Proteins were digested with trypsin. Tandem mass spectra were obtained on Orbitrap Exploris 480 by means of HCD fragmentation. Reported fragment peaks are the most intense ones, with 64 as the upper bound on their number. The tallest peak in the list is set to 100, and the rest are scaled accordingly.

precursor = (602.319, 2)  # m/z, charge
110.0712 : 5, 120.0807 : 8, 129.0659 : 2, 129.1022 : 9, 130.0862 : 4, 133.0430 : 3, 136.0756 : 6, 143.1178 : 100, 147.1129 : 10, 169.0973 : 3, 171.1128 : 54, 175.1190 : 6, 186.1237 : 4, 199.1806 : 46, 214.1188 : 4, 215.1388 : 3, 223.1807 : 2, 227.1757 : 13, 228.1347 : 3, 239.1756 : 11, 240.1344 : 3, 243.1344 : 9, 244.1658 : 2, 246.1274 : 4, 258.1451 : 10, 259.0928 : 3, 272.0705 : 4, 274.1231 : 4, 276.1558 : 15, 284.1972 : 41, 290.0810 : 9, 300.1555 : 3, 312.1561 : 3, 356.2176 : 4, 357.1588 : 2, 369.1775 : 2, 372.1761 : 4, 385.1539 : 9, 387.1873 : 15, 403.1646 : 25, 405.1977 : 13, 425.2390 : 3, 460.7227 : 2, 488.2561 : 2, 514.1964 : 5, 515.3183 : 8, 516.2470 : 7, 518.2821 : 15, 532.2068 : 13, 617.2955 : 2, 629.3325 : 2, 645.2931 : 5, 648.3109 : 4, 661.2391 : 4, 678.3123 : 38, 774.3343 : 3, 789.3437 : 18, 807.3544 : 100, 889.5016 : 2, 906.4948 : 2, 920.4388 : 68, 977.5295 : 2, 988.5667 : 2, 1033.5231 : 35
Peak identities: {"147.11": "y1", "276.16": "y2", "405.20": "y3", "518.28": "y4", "678.31": "y5", "807.35": "y6", "920.44": "y7", "460.72": "y7++", "1033.52": "y8", "171.11": "b2", "284.20": "b3", "129.10": "y1-H2O", "130.09": "y1-NH3", "258.15": "y2-H2O", "387.19": "y3-H2O", "789.34": "y6-H2O", "143.12": "a2", "199.18": "internal IL-CO", "215.14": "internal IE-CO", "227.18": "internal IL", "243.13": "internal IE", "246.13": "internal C(cam)L-CO", "259.09": "internal EE", "272.07": "internal EC(cam)-H2O", "274.12": "internal C(cam)L", "290.08": "internal EC(cam)", "356.22": "internal LIE", "372.18": "internal LEE", "385.15": "internal IEC(cam)-H2O", "403.16": "internal IEC(cam)", "516.25": "internal LIEC(cam)", "532.21": "internal EC(cam)LE", "133.04": "immonium C(cam)"}
Top hit: GILIEC(cam)LEEK 99%
Mods: carbamidomethylation on C6
Chemical formula: C52H90N12O18S
Monoisotopic mass: 1202.6217 Da
Backbone bonds with an ion: 8 of 9
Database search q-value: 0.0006
Measured neutral mass: 1202.623 Da
Specificity: one end was not made by the enzyme
Order not shown by the fragments: G1-I2